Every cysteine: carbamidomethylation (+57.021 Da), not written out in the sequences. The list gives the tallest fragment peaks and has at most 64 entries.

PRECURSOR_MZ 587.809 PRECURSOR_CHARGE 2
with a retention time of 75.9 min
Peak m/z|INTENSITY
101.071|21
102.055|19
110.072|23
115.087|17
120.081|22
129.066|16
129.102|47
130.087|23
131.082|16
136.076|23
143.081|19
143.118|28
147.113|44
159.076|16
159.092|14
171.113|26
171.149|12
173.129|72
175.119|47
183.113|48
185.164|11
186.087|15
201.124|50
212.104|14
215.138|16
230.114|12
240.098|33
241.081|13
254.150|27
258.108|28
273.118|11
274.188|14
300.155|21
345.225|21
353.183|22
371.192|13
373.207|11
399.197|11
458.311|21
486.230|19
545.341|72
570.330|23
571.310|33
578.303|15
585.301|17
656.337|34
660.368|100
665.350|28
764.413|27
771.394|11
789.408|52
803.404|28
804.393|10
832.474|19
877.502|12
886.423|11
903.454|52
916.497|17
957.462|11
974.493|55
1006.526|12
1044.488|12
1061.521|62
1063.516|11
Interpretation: ISANEN[+0.9840]SLAVR
How sure: 99%
Lower-ranked matches: -
Theoretical neutral mass: 1173.5990 Da | Intensity explained: 52% | Cleavages seen: 10 of 10 | Protein match: LIM domain and actin-binding protein 1 (LIMA1, Q9UHB6) | Taxon: Homo sapiens | Neutral mass: 1173.603 Da | Residues the ladder does not order: none
Peaks accounted for: 175.119 y1 +R, 274.188 y2 +V, 345.225 y3 +A, 458.311 y4 +L, 545.341 y5 +S, 660.368 y6 +N[+0.9840], 789.408 y7 +E, 903.454 y8 +N, 974.493 y9 +A, 1061.521 y10 +S, 201.124 b2 +IS, 771.394 y7-H2O, 886.423 y8-NH3, 957.462 y9-NH3, 1044.488 y10-NH3, 183.113 b2-H2O, 254.150 b3-H2O, 173.129 a2, 131.082 int(SA-CO), 143.118 int(AV-CO), 159.076 int(SA), 171.113 int(AV), 186.087 int(AN), 273.118 int(SAN), 102.055 Imm-E

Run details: Taxon: Homo sapiens. Recorded for this sample: material: cell line; strain: IOSE7675. Protein digestion was performed with trypsin. Fragmentation was done with HCD.